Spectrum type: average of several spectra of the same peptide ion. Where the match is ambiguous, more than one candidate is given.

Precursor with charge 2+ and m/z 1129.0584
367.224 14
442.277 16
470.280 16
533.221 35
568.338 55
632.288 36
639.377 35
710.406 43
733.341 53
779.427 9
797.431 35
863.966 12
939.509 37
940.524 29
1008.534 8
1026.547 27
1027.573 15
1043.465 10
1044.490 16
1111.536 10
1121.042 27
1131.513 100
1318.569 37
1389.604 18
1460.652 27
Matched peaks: 533.221 = y5 | 632.288 = y6 | 733.341 = y7 | 1043.465 = y9 | 1318.569 = y12 | 1389.604 = y13 | 1460.652 = y14 | 568.338 = b7 | 639.377 = b8 | 710.406 = b9 | 797.431 = b10 | 939.509 = b12 | 1026.547 = b13 | 779.427 = b10-H2O | 1008.534 = b13-H2O | 940.524 = b12 iso1
Leading candidate: VAAGLGVAASAASTSFYTVDGGER (strong, 90%)
Calculated mass: 2256.1022 Da; Matched intensity: 69%; Bond coverage: 11 of 23

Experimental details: The biological source of the sample is Zea mays. Fragmentation method: CID.